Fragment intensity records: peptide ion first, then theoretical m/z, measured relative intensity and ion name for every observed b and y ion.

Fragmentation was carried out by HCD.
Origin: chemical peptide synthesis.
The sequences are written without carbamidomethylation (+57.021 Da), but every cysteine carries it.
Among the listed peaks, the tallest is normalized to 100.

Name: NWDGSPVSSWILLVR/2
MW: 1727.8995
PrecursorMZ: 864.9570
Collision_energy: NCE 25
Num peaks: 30
175.119 8 y1
274.187 7 y2
301.130 35 b2
387.271 9 y3
416.156 11 b3
473.178 6 b4
500.355 9 y4
560.210 28 b5
585.356 8 y10++
613.440 5 y5
628.872 1 y11++
657.263 1 b6
714.896 1 y13++
756.331 5 b7
799.519 6 y6
807.936 6 y14++
843.363 2 b8
886.551 7 y7
930.395 1 b9
973.583 21 y8
1072.651 3 y9
1116.474 1 b10
1169.704 100 y10
1229.559 1 b11
1256.736 9 y11
1313.758 19 y12
1342.643 1 b12
1428.785 27 y13
1455.727 1 b13
1554.795 1 b14

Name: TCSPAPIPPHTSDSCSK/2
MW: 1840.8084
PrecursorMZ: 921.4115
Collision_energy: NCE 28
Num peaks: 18
234.145 2 y2
262.086 11 b2
349.118 11 b3
481.208 9 y4
517.208 14 b5
558.243 9 y10++
663.311 10 y12++
683.266 3 y6
698.830 3 y13++
727.344 31 b7
747.356 34 y14++
784.314 4 y7
790.872 24 y15++
1018.426 7 y9
1115.479 100 y10
1325.615 25 y12
1361.615 3 b13
1493.705 8 y14

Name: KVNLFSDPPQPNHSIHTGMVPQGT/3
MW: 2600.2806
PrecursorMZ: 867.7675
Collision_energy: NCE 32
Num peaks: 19
120.066 4 y1
177.087 2 y2
228.171 3 b2
305.146 9 y3
342.214 3 b3
402.198 100 y4
451.243 3 b8++
455.298 8 b4
501.267 5 y5
602.366 8 b5
689.398 4 b6
804.425 71 b7
899.439 14 y17++
901.478 3 b8
906.463 2 b16++
985.498 5 b18++
1051.018 10 b19++
1100.552 10 b20++
1126.589 4 b10

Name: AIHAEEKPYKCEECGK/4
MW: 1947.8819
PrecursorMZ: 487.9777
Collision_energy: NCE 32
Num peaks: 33
147.113 4 y1
185.128 5 b2
204.134 5 y2
322.187 14 b3
364.165 9 y3
390.206 2 b7++
390.835 22 y9+++
391.644 3 y6++
393.224 7 b4
433.534 2 y10+++
438.732 1 b8++
455.691 8 y7++
476.548 4 y11+++
493.208 7 y4
520.264 1 b9++
522.267 13 b5
537.223 10 y8++
543.241 10 y13+++
584.311 2 b10++
585.750 72 y9++
588.927 100 y14+++
622.250 7 y5
626.622 3 y15+++
649.797 6 y10++
651.310 13 b6
714.318 6 y11++
778.840 8 y12++
782.281 16 y6
793.369 1 b13++
814.358 13 y13++
910.376 11 y7
1073.439 4 y8
1170.492 4 y9

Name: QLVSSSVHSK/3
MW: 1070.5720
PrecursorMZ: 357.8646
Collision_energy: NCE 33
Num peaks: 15
147.113 47 y1
186.106 13 y3++
234.145 47 y2
235.640 7 y4++
242.150 9 b2
279.156 8 y5++
322.672 15 y6++
366.188 10 y7++
371.204 100 y3
415.722 7 y8++
470.272 20 y4
557.304 64 y5
602.314 61 b6
644.336 41 y6
731.368 68 y7

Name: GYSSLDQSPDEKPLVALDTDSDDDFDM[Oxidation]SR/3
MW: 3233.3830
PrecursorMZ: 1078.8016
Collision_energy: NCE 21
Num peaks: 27
395.156 28 b4
508.240 47 b5
524.213 35 y4
623.267 29 b6
671.282 29 y5
751.326 54 b7
774.294 33 y13++
808.894 56 b15++
838.358 62 b8
844.412 40 b16++
859.346 27 y15++
900.954 70 b17++
958.468 97 b18++
1008.992 38 b19++
1016.363 31 y8
1066.505 59 b20++
1103.395 88 y9
1199.024 78 y21++
1218.422 73 y10
1242.540 84 y22++
1306.569 27 y23++
1307.575 93 b12
1319.469 64 y11
1364.082 61 y24++
1434.496 100 y12
1547.580 36 y13
1616.780 27 b15

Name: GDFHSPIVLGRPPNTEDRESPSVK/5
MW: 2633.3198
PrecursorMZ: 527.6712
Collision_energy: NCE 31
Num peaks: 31
147.113 10 y1
173.056 2 b2
246.181 2 y2
321.138 4 b6++
333.213 1 y3
377.680 2 b7++
401.725 3 y7++
427.214 1 b8++
430.266 1 y4
457.183 3 b4
459.238 5 y8++
485.907 1 y13+++
517.298 1 y5
537.941 1 y14+++
544.215 10 b5
556.948 56 y15+++
574.283 1 y10++
594.643 100 y16+++
627.666 76 y17+++
641.268 5 b6
646.341 1 y6
665.360 2 y18+++
679.831 1 y12++
697.711 2 y19+++
726.722 2 y20+++
728.357 6 y13++
754.352 21 b7
834.919 2 y15++
853.420 6 b8
891.461 2 y16++
940.995 1 y17++